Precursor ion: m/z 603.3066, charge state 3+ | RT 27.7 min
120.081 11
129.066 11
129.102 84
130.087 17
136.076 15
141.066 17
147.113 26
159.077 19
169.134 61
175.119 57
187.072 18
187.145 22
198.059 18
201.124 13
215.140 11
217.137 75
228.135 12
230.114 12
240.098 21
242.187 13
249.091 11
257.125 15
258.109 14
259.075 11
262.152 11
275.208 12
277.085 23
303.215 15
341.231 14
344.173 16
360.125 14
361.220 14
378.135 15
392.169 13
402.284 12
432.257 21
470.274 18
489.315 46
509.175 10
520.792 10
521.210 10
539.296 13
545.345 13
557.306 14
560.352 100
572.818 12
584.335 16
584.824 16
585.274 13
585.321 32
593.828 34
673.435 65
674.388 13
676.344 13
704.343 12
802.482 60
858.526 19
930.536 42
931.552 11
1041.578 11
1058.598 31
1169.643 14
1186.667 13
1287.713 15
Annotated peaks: 129.102 -> y1-H2O; 130.087 -> y1-NH3; 141.066 -> int. AS-H2O; 147.113 -> y1; 159.077 -> int. AS; 217.137 -> a2; 230.114 -> int. TQ; 240.098 -> int. QE-H2O; 249.091 -> int. M[Oxidation]E-CO; 257.125 -> int. QQ; 258.109 -> int. QE; 259.075 -> int. M[Oxidation]E-H2O; 277.085 -> int. M[Oxidation]E; 303.215 -> y2; 360.125 -> int. M[Oxidation]ET-H2O; 378.135 -> int. M[Oxidation]ET; 392.169 -> b3; 402.284 -> y3; 489.315 -> y4; 509.175 -> int. MM[Oxidation]ET; 520.792 -> y9-H2O(2+); 521.210 -> b4; 560.352 -> y5; 584.824 -> y10-H2O(2+); 585.321 -> y10-NH3(2+); 593.828 -> y10(2+); 673.435 -> y6; 802.482 -> y7; 930.536 -> y8; 1041.578 -> y9-NH3; 1058.598 -> y9; 1169.643 -> y10-NH3; 1186.667 -> y10; 1287.713 -> y11
Sequences that fit:
1. IMM[Oxidation]ETQQQEIASVRK [80%]
2. IM[Oxidation]METQQQEIASVRK [20%]
The peaks do not settle the modification site.
Protein match: Synaptonemal complex protein 3 (SYCP3, Q8IZU3)
Precursor neutral mass: 1806.898 Da

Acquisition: The origin of the sample is Homo sapiens. Experimental condition: clinical group: histologically normal; time: fetal; material: ovary; extract: basic reversed-phase peptide fractionation; method: basic reversed-phase fractionation, LTQ Orbitrap Elite; fraction: 07. The proteins had been digested by trypsin. Frag. method: HCD.